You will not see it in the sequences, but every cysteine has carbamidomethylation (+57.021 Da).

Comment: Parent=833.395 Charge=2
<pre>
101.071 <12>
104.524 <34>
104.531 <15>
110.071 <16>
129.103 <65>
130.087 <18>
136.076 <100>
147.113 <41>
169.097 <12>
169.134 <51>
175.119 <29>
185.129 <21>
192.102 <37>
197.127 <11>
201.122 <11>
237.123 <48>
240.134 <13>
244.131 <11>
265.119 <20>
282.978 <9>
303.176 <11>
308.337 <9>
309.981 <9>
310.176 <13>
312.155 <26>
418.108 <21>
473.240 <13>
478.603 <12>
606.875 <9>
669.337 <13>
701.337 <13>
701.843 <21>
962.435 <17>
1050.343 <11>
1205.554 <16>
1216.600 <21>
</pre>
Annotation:
y1+ +K: 147.113
y2+ +Y: 310.176
y3+ +Y: 473.240
y7+: 962.435
y9+ +DK: 1205.554
y11++ +PV: 701.337
b2+ +YT: 265.119
y1-H2O+: 129.103
y1-NH3+: 130.087
y11-CH4SO++: 669.337
a2+: 237.123
internal-PVD: 312.155
Imm-Q: 101.071
Imm-Y: 136.076
y11++ isotope: 701.843
Suggested sequence: YTPVDKDQVM[+15.9949]YYK
Confidence in the match: 0.99
Chemical formula: C76H112N16O24S
Calculated mass: 1664.7756 Da
Matched intensity: 54%
Bonds covered: 6 of 12
From protein: Pyruvate dehydrogenase E1 component (aceE, A0ABR4RFW5)
Residues whose order the peaks leave open: Y1-T2, P3-V4, D5-K6, D7-M10

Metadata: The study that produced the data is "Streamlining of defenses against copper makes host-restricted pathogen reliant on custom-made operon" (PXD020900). The sample was sourced from Bordetella bronchiseptica. Sample details: material: cells; medium: Stainer-Scholte medium. The protease here was trypsin. The instrument was Q Exactive.